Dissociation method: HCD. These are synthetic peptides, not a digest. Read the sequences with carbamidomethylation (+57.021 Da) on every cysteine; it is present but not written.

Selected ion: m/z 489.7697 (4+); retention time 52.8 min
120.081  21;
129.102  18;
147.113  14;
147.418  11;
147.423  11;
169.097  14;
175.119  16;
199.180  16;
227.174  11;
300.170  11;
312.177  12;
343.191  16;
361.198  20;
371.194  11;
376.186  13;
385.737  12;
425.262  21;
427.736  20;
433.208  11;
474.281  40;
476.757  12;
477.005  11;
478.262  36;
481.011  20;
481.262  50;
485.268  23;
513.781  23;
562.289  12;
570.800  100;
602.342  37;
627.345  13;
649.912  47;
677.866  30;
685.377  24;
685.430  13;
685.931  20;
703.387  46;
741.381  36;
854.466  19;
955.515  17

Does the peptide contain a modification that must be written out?
The answer is no.

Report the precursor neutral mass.
A neutral mass of 1955.050 Da follows from (m/z − 1.00728) × 4.

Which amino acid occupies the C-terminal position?
Arginine [R].

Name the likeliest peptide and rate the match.
1. RGFLQTLNATLGCVLHR | secure, 99%

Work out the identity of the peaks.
{"120.081": "Imm-F", "175.119": "y1", "312.177": "y2", "343.191": "b3-H2O", "361.198": "b3", "371.194": "y6++", "425.262": "y3", "427.736": "y7++", "474.281": "b4", "478.262": "y8++", "485.268": "prec-H2O++++", "513.781": "y9++", "562.289": "y10-NH3++", "570.800": "y10++", "602.342": "b5", "627.345": "y11++", "677.866": "y12++", "685.377": "b6-H2O", "703.387": "b6", "741.381": "y6", "854.466": "y7", "955.515": "y8"}

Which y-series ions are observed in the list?
y1, y2, y3, y6, y7, y8, y9, y10, y11 and y12.